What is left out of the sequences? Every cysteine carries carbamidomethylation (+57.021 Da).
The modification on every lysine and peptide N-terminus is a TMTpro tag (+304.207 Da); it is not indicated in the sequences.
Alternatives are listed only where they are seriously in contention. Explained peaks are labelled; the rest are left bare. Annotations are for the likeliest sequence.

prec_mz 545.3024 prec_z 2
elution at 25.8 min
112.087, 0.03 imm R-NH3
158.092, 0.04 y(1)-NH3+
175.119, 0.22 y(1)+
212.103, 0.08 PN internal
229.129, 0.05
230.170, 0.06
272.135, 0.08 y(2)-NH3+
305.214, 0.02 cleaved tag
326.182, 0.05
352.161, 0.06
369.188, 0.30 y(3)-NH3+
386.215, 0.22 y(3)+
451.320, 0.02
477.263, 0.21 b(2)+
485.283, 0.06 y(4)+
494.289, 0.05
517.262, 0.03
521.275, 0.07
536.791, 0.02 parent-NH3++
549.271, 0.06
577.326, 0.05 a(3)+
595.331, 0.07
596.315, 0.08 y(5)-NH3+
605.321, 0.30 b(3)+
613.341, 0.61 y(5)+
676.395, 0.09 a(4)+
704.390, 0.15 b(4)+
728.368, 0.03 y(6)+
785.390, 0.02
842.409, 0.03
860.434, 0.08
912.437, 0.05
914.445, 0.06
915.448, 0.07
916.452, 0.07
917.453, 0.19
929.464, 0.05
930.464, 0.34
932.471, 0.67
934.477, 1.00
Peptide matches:
- GDQVPNR (prob. 99%)
Modified residues: only the fixed ones
Molecular formula: C39[13C]7H77N13[15N]2O15
Calculated mass: 1088.5899 Da
Mass error: +0.3 ppm
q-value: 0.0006
Source protein: Cell division cycle and apoptosis regulator protein 1 (Ccar1, Q8CH18)
Neutral mass: 1088.590 Da
Order not fixed by the main ion series: P5-N6

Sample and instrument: Species sampled: Mus musculus. Sample details: material: chondrocytes; extract: total protein (unenriched); fraction: 01. The proteins were cleaved with trypsin. MS/MS acquired on Orbitrap Fusion Lumos.